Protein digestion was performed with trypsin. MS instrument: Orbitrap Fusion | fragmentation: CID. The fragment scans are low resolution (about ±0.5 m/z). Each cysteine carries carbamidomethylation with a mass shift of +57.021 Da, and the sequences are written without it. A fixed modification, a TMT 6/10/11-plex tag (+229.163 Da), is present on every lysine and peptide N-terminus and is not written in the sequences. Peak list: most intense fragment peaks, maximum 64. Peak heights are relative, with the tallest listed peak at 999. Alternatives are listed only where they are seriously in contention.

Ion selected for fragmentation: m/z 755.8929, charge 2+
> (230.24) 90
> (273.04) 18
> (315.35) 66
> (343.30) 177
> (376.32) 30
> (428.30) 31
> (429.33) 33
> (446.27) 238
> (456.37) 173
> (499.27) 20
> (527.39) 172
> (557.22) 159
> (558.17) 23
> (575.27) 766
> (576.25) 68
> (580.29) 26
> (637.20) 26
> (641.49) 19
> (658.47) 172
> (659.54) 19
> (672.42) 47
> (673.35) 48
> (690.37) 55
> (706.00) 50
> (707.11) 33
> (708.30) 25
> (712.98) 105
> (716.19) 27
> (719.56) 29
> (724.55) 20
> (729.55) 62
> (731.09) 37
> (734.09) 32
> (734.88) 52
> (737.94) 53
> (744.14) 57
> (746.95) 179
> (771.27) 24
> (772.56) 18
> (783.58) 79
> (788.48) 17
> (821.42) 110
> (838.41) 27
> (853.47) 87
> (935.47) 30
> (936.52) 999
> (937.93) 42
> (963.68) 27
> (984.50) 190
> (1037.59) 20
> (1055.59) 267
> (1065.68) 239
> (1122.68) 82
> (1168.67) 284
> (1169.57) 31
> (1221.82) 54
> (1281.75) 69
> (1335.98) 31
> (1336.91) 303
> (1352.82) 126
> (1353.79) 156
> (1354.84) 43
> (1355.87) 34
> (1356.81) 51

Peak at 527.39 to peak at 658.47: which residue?
Difference 131.08, in line with methionine (M) (residue mass 131.04).

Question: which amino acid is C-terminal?
Arginine [R].

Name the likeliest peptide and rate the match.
{"LLAMYDEGVDR": "99%"}

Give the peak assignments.
315.35 = a1, 343.30 = b1, 429.33 = y4-17, 446.27 = y4, 456.37 = b2, 527.39 = b3, 557.22 = y5-18, 558.17 = y5-18 13C, 575.27 = y5, 576.25 = y5 13C, 658.47 = b4, 659.54 = b4 13C, 672.42 = y6-18, 673.35 = y6-17, 690.37 = y6, 746.95 = parent-18^2+, 821.42 = b5, 853.47 = y7, 936.52 = b6, 984.50 = y8, 1055.59 = y9, 1065.68 = b7, 1122.68 = b8, 1168.67 = y10, 1169.57 = y10 13C, 1221.82 = b9, 1336.91 = b10

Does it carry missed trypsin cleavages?
Zero missed sites.

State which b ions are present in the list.
b1, b2, b3, b4, b5, b6, b7, b8, b9 and b10.

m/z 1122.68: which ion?
The signal at m/z 1122.68 corresponds to b8, namely the first 8 residues (LLAMYDEG), charge 1+.

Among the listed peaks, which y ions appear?
y4, y5, y6, y7, y8, y9 and y10.